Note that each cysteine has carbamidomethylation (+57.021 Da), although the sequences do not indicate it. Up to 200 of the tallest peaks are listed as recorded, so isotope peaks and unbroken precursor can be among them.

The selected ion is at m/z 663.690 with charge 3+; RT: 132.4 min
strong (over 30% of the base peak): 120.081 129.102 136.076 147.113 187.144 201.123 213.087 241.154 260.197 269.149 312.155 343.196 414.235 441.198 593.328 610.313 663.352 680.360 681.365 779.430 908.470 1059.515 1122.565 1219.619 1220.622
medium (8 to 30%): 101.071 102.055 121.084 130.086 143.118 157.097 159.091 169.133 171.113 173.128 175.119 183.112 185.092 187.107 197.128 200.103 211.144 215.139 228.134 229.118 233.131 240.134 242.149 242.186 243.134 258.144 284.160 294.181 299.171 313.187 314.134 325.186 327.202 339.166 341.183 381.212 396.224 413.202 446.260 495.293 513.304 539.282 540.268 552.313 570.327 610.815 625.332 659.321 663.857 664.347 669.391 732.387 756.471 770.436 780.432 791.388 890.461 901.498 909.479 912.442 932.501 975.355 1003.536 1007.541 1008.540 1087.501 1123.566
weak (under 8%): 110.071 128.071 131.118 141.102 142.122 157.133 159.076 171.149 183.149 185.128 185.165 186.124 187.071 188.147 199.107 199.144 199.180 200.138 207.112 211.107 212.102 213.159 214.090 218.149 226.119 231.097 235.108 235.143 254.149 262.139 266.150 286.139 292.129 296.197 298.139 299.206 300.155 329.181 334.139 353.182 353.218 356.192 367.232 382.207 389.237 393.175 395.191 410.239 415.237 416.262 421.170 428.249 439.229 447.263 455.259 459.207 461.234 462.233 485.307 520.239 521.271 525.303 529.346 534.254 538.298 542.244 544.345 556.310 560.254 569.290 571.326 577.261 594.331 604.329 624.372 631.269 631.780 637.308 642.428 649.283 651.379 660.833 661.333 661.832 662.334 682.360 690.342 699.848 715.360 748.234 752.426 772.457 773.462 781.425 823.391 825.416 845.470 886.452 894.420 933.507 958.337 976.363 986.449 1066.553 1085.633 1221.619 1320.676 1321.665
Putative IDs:
1. TIQAVGVTPDVEVSFGEIK: near certain, 99%
Modified residues: none | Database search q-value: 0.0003
Labelled peaks: immonium Q = 101.07 | immonium E = 102.06 | immonium F = 120.08 | immonium F isotope = 121.08 | y1-H2O = 129.10 | y1-NH3 = 130.09 | internal AV-CO = 143.12 | y1 = 147.11 | internal VG = 157.10 | internal GE-CO = 159.08 | internal AV = 171.11 | internal VT-CO = 173.13 | internal VT-H2O = 183.11 | internal PD-CO = 185.09 | internal GE = 187.07 | internal VS = 187.11 | a2 = 187.14 | a2 isotope = 188.15 | b2-H2O = 197.13 | internal TP = 199.11 | internal QA = 200.10 | internal VT = 201.12 | internal SF-CO = 207.11 | internal VE-H2O = 211.11 | internal PD = 213.09 | internal PD isotope = 214.09 | b2 = 215.14 | internal AVG = 228.13 | internal VE = 229.12 | internal SF = 235.11 | internal GVT-H2O = 240.13 | internal IQ = 242.15 | y2-H2O = 242.19 | internal EI = 243.13 | internal GVT = 258.14 | y2 = 260.20 | internal SFG = 292.13 | internal QAV = 299.17 | internal GEI = 300.16 | internal PDV = 312.16 | internal IQA = 313.19 | internal TPD = 314.13 | b3-H2O = 325.19 | internal AVGV = 327.20 | internal FGE = 334.14 | b3 = 343.20 | internal QAVG = 356.19 | y7-H2O++ = 381.21 | y3 = 389.24 | b4-H2O = 396.22 | internal VTPD = 413.20 | b4 = 414.24 | b4 isotope = 415.24 | internal SFGE = 421.17 | y4-H2O = 428.25 | internal PDVE = 441.20 | y4 = 446.26 | y4 isotope = 447.26 | a5 = 485.31 | b5-H2O = 495.29 | b5 = 513.30 | internal PDVEV = 540.27 | b6-H2O = 552.31 | b6 = 570.33 | b6 isotope = 571.33 | y5 = 593.33 | y5 isotope = 594.33 | y11++ = 610.31 | y11++ isotope = 610.82 | b7-H2O = 651.38 | y12++ = 660.83 | y12++ isotope = 661.33 | y12++ 2nd isotope = 661.83 | y12++ 3rd isotope = 662.33 | b7 = 669.39 | y6 = 680.36 | y6 isotope = 681.37 | b8-H2O = 752.43 | b8 = 770.44 | y7 = 779.43 | y7 isotope = 780.43 | y8-H2O = 890.46 | y8 = 908.47 | y8 isotope = 909.48 | y9 = 1007.54 | y9 isotope = 1008.54 | y10 = 1122.57 | y10 isotope = 1123.57 | y11 = 1219.62 | y11 isotope = 1220.62 | y11 2nd isotope = 1221.62 | y12 = 1320.68

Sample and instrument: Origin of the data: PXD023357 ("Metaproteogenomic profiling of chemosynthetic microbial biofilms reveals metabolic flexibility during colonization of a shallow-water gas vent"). Sample details: organism: microbial mat metagenome (Epsilon- and Gammaproteobacteria); material: filamentous microbial biofilm; setting: shallow-water marine gas vent, about 3 m depth; extract: total protein, Laemmli buffer and urea, in-gel trypsin digest; method: label-free nanoLC-MS/MS, C18, Q Exactive HF, data-dependent acquisition. The sample was digested using trypsin.